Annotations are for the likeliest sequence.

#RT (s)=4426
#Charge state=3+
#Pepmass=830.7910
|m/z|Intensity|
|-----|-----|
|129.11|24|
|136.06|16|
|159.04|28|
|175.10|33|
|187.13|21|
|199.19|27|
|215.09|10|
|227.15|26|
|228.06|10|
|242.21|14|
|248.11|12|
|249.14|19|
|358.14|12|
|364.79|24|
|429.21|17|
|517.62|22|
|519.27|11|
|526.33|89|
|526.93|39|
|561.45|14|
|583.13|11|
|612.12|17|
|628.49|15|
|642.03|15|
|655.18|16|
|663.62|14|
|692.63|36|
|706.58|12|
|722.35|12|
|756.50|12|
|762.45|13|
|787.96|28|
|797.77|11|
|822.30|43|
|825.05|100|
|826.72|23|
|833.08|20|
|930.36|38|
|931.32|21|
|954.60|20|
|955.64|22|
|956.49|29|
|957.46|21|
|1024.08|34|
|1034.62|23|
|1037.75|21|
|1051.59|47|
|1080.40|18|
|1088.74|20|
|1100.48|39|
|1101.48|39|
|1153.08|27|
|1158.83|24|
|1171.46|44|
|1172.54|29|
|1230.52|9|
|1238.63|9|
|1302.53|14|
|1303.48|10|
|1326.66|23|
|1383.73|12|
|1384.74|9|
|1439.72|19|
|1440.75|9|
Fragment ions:
m/z 175.10: y1
m/z 364.79: y6++
m/z 954.60: y8
m/z 1051.59: y9
m/z 526.33: y9++
m/z 583.13: y10++
m/z 612.12: y16+++
m/z 787.96: y20+++
m/z 429.21: b3
m/z 628.49: b10++
m/z 1326.66: b11
m/z 1439.72: b12
m/z 1024.08: b18++
m/z 1158.83: b20++
m/z 1034.62: y9-NH3
m/z 215.09: a2 or b3++
m/z 825.05: parent-H2O+++
m/z 159.04: immonium W
m/z 1440.75: b12 iso1
Candidates, best first: {"ELWLDRNQLSALPPELGNLRR": "90%"}
Formula: C110H180N34O32
Calculated monoisotopic mass: 2489.3503 Da
Precursor error: +0.4 ppm
Backbone bonds with an ion: 10 of 20
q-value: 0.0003
Protein's organism: Mus musculus
Observed mass: 2489.351 Da

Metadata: Taxonomy: Mus musculus. Conditions of this sample: strain: TX1072 female embryonic stem cell line or derived clone; material: embryonic stem cell nuclear extract; extract: anti-FLAG immunoprecipitation, on-bead digest. Protein digestion was performed with trypsin. Measured on Orbitrap Fusion (HCD). Expect fragment mass errors of up to 0.5 m/z.